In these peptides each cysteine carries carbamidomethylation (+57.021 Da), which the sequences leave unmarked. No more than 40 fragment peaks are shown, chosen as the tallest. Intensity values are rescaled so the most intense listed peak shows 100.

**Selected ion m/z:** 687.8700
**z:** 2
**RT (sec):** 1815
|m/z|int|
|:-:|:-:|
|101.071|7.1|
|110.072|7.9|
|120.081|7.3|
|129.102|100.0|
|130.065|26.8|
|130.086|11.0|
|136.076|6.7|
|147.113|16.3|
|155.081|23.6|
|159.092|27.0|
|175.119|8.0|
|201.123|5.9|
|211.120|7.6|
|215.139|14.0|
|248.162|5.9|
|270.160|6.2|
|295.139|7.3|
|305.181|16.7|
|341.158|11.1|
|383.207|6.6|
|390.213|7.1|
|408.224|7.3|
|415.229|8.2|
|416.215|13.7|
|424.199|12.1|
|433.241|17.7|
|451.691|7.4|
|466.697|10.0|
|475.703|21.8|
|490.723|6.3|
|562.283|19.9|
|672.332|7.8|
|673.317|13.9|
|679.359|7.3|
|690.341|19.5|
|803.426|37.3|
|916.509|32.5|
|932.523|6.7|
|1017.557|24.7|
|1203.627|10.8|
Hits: {"(+43.01)-KWTLLQEQGTK": 0.99}
Monoisotopic mass: 1373.7303 Da | Share of listed intensity explained: 69% | Bond coverage: 10 of 10 | Order not fixed by the main ion series: none
Peak labels:
y(1): 147.113
y(2): 248.162
y(3): 305.181
y(4): 433.241
y(5): 562.283
y(6): 690.341
y(7): 803.426
y(8): 916.509
y(9): 1017.557
y(10): 1203.627
y(1)-H2O: 129.102
y(1)-NH3: 130.086
y(4)-H2O: 415.229
y(4)-NH3: 416.215
y(6)-H2O: 672.332
y(6)-NH3: 673.317
b(2)-NH3: 341.158
parent-NH3^2: 679.359
internal TL: 215.139
immonium Q: 101.071
immonium W: 159.092

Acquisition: Sample source (organism): Homo sapiens. Frag. method: HCD.